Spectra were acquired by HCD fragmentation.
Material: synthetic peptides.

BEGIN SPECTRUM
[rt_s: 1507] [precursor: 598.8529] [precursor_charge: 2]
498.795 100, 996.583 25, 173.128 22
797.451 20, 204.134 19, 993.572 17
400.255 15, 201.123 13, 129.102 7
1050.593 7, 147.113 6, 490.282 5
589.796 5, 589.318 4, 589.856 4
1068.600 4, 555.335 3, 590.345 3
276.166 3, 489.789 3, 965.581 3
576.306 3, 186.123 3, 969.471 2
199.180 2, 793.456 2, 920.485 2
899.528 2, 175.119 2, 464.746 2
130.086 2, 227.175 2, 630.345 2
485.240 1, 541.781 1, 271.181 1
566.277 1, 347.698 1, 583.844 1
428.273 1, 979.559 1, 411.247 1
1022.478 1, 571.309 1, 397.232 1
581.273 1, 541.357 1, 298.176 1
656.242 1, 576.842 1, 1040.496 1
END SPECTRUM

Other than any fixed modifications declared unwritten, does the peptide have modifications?
No, none to report.

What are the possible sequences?
SLPLRTEPVGK (prob. 0.99)

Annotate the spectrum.
129.102 is y1-H2O; 130.086 is y1-NH3; 147.113 is y1; 173.128 is a2; 186.123 is y2-H2O; 201.123 is b2; 204.134 is y2; 298.176 is b3; 400.255 is y4; 489.789 is y9-H2O++; 490.282 is y9-NH3++; 498.795 is y9++; 555.335 is y10++; 590.345 is precursor-NH3++; 630.345 is y6; 797.451 is b7; 899.528 is y8; 965.581 is a9; 979.559 is y9-NH3; 993.572 is b9; 996.583 is y9; 1050.593 is b10

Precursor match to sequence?
A theoretical m/z of 598.8535 puts the error at -1.0 ppm.

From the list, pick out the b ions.
b2, b3, b7, b9 and b10.